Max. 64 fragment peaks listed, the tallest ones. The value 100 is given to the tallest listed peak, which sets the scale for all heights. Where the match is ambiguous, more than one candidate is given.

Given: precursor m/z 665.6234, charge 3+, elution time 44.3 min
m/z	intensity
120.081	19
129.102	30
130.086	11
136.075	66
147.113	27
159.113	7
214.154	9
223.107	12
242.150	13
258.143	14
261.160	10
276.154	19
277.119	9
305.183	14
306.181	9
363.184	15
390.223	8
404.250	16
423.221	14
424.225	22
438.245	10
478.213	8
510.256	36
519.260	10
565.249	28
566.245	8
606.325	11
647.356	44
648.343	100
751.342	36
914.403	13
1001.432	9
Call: EDKHYGYTSYSVSDSEK
Confidence: 99%
Other contenders: nothing close
Cleavages seen: 8 of 16
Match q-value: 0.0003
Protein's organism: Rattus norvegicus
Measured neutral mass: 1993.848 Da
Marked peaks: 147.113: y1 | 276.154: y2 | 363.184: y3 | 478.213: y4 | 565.249: y5 | 751.342: y7 | 914.403: y8 | 1001.432: y9 | 129.102: y1-H2O | 130.086: y1-NH3 | 258.143: y2-H2O | 136.075: imm Y

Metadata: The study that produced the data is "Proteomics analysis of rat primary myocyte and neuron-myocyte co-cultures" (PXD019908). Derived from Rattus norvegicus. Protein digestion was performed with trypsin. MS instrument: Q Exactive.